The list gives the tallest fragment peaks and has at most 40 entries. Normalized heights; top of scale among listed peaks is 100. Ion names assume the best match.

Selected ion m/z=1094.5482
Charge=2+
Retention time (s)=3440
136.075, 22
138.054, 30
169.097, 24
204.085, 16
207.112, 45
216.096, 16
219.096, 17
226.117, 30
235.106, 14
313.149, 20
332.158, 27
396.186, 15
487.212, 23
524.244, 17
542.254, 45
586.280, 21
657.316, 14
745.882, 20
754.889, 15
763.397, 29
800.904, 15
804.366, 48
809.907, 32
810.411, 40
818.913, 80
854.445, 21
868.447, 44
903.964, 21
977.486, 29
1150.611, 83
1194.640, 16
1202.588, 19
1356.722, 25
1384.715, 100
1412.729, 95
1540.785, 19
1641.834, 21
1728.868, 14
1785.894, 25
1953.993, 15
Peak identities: y2 +AE (219.096), y8 (804.366), y11 +RIE (1202.588), y13 +PI (1412.729), y14 +Q (1540.785), y15 +T (1641.834), y16 +S (1728.868), y17 +G (1785.894), y19 +PA (1953.993), y19(2+) (977.486), b2 +AY (235.106), b3 +P (332.158), b13 (1384.715), a2 (207.112), a13 (1356.722), int. PA (169.097), int. SQ (216.096), int. QP (226.117), int. PAGS (313.149), int. PSSSQ (487.212), int. PAGSTQ (542.254), int. PSSSQV (586.280), Y immonium (136.075)
Interpretation: AYPAGSTQPIRIEPSSSQVAE (0.99)
Formula: C94H150N26O34
Precursor error: +0.5 ppm
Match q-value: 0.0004
Protein: Basement membrane-specific heparan sulfate proteoglycan core protein (HSPG2, P98160)
Location: 2334-2354
Protein's organism: Homo sapiens
Residues the ladder does not order: A1-Y2, P9-I10, R11-E13, P14-V19, A20-E21

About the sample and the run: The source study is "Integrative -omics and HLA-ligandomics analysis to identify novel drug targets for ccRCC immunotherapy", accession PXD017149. Sample source (organism): Homo sapiens. The sample: material: tumor tissue; clinical group: clear cell renal cell carcinoma; extract: HLA class II peptides (Tü39 and L243 immunoprecipitation). Data were acquired on peptides that had not been treated with a protease. Acquired on LTQ Orbitrap with HCD.